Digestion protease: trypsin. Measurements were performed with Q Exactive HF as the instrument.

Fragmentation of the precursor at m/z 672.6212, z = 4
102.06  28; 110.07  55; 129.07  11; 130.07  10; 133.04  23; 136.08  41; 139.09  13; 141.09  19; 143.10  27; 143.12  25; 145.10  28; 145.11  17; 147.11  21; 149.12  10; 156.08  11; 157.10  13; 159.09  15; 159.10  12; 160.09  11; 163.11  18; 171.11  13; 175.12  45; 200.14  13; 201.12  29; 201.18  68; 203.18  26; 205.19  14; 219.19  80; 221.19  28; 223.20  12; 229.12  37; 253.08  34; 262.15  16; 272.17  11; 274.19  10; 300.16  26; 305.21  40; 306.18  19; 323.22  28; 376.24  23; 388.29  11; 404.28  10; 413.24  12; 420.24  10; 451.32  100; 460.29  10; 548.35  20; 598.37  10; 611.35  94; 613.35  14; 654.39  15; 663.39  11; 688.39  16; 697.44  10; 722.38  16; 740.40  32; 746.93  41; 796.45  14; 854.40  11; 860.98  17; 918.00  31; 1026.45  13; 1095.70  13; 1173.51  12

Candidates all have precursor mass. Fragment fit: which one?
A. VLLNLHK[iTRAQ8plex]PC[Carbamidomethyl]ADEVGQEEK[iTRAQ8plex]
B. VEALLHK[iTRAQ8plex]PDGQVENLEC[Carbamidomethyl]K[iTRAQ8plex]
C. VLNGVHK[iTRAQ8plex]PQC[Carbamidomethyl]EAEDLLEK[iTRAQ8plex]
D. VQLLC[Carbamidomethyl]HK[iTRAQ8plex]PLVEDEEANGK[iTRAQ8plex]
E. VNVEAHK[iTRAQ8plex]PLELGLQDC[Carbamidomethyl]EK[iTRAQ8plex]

Selected: B, VEALLHK[iTRAQ8plex]PDGQVENLEC[Carbamidomethyl]K[iTRAQ8plex].

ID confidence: 0.99
Peaks accounted for: {"y1": 451.32, "y2": 611.35, "Imm-H": 110.07, "b11++": 746.93, "b2": 229.12, "y3": 740.40, "b14++": 918.00, "a2": 201.12, "Imm-E": 102.06, "b3": 300.16, "Imm-C(cam)": 133.04, "b7++": 548.35, "y2++": 306.18, "b13++": 860.98, "y3-H2O": 722.38, "b9++": 654.39, "b12++": 796.45, "b7": 1095.70, "b4": 413.24, "b6": 663.39}